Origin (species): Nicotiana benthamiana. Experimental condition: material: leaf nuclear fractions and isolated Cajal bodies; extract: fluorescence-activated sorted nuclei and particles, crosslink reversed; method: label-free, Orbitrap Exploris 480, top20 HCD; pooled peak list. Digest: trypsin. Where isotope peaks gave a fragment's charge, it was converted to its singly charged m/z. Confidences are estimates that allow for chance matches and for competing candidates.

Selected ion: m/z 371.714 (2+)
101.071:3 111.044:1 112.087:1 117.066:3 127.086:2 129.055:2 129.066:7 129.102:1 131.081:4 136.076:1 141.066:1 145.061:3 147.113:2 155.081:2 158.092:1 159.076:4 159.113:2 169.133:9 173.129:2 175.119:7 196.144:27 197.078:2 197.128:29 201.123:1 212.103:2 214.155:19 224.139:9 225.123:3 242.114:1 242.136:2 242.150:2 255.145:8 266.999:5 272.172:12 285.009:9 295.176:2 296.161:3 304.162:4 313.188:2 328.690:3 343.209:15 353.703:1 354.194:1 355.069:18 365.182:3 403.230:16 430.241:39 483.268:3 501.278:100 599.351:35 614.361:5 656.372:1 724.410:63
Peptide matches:
- QIASAPR: 0.95
Modified residues: none
Molecular formula: C31H55N11O10
Theoretical neutral mass: 741.4133 Da
Backbone bonds with an ion: 6 of 6
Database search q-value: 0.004
Labelled peaks: 175.119 [y1], 272.172 [y2], 343.209 [y3], 430.241 [y4], 501.278 [y5], 614.361 [y6], 242.150 [b2], 313.188 [b3], 158.092 [y1-NH3], 255.145 [y2-NH3], 483.268 [y5-H2O], 242.136 [y5-H2O^2], 224.139 [b2-H2O], 225.123 [b2-NH3], 295.176 [b3-H2O], 296.161 [b3-NH3], 101.071 [a1], 214.155 [a2], 131.081 [internal AS-CO], 141.066 [internal AS-H2O], 159.076 [internal AS], 112.087 [imm. R-NH3]